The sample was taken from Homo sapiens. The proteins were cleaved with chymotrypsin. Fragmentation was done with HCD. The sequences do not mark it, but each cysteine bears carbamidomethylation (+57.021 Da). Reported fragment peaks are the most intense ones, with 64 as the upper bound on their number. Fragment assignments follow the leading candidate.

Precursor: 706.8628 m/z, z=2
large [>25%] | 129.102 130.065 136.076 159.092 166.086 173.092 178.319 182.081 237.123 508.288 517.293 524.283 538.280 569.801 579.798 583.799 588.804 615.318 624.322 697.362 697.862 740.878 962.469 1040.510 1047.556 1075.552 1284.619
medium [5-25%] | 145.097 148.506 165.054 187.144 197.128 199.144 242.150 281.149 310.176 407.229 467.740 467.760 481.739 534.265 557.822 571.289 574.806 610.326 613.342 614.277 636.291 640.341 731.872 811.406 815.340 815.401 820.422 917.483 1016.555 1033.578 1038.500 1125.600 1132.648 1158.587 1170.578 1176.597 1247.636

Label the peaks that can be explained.
  166.086 y1 +F
  237.123 y2 +A
  1170.578 y10
  1284.619 y11 +N
  815.401 b7
  962.469 b8 +F
  481.739 b8²⁺
  1075.552 b9 +L
  538.280 b9²⁺
  1176.597 b10 +T
  588.804 b10²⁺
  1247.636 b11 +A
  624.322 b11²⁺
  1158.587 b10-H2O
  579.798 b10-H2O²⁺
  615.318 b11-H2O²⁺
  1047.556 a9
  697.862 p-H2O²⁺

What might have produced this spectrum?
{"KNTGREEFLTAF": "99%"}

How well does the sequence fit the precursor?
By calculation the m/z is 706.8621, which means an error of +1.0 ppm.